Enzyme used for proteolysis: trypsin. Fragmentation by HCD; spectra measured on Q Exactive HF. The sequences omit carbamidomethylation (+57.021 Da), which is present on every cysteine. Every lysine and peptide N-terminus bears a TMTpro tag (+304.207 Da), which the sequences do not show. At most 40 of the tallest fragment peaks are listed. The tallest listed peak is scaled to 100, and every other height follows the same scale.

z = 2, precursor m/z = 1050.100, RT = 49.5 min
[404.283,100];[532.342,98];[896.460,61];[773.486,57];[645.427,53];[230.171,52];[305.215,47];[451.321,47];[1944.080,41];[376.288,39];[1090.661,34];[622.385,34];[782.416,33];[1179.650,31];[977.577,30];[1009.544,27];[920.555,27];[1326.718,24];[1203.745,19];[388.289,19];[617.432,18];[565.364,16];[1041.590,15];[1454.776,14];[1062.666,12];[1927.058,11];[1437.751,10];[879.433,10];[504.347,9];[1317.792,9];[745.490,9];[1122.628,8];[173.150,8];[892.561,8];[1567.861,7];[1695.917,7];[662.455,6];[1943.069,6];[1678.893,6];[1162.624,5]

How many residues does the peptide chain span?
The peptide is 13 residues long.

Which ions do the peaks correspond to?
* 451.321 = y1 +K
* 565.364 = y2 +N
* 622.385 = y3 +G
* 782.416 = y4 +C
* 896.460 = y5 +N
* 1009.544 = y6 +I
* 1122.628 = y7 +L
* 1179.650 = y8 +G
* 1326.718 = y9 +F
* 1454.776 = y10 +Q
* 1567.861 = y11 +I
* 1695.917 = y12 +Q
* 404.283 = b1 +V
* 532.342 = b2 +Q
* 645.427 = b3 +I
* 773.486 = b4 +Q
* 920.555 = b5 +F
* 977.577 = b6 +G
* 1090.661 = b7 +L
* 1203.745 = b8 +I
* 1317.792 = b9 +N
* 879.433 = y5-NH3
* 1162.624 = y8-NH3
* 1437.751 = y10-NH3
* 1678.893 = y12-NH3
* 376.288 = a1
* 504.347 = a2
* 617.432 = a3
* 745.490 = a4
* 892.561 = a5
* 1062.666 = a7
* 1041.590 = prec-NH3^2
* 305.215 = cleaved tag

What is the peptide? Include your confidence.
1. VQIQFGLINCGNK, firm

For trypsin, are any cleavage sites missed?
No, none.